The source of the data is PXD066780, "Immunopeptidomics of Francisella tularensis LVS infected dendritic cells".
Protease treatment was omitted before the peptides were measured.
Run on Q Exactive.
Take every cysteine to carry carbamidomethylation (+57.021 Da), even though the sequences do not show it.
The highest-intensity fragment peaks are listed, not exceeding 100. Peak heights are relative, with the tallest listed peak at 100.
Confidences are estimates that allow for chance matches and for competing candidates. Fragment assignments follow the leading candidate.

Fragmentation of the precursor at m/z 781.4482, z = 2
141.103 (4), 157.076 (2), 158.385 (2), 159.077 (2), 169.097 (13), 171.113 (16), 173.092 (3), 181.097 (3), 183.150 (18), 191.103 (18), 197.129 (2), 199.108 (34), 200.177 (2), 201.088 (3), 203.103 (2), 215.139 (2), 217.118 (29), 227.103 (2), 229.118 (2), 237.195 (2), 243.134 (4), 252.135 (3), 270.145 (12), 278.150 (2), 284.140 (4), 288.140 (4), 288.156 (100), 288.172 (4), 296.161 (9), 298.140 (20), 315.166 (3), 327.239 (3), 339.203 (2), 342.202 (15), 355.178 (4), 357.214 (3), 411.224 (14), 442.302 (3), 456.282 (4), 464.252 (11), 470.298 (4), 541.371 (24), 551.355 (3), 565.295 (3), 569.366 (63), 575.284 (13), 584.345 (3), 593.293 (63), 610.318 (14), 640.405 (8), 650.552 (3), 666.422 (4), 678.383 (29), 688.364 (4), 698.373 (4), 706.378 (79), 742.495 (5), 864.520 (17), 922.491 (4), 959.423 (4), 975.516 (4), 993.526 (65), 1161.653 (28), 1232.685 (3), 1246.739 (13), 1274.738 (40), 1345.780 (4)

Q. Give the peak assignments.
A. y3 at 288.156 | y10 at 993.526 | b5 at 569.366 | internal PPTPAE at 593.293 | b12 at 1274.738 | internal PT at 199.108 | b11 at 1161.653 | a5 at 541.371 | internal PAE at 298.140 | y2 at 191.103 | b8 at 864.520 | internal PT-CO at 171.113 | internal VEL at 342.202 | internal PAEI at 411.224 | internal PA at 169.097 | a12 at 1246.739 | y3-H2O at 270.145 | internal PPTPA at 464.252 | internal PPT at 296.161 | b4 at 470.298 | y10-H2O at 975.516 | internal EL at 243.134 | b6 at 666.422 | y7 at 698.373 | internal PA-CO at 141.103 | b3 at 357.214 | b5-H2O at 551.355 | internal AE at 201.088 | a4 at 442.302 | internal PT-H2O at 181.097 | y2-H2O at 173.092 | internal VE at 229.118 | internal PPT-H2O at 278.150 | internal EL-CO at 215.139 | b3-H2O at 339.203 | a2 at 200.177 | internal VP at 197.129

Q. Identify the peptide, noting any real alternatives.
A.
#1 KVELVPPTPAEIPTA: confident, 99%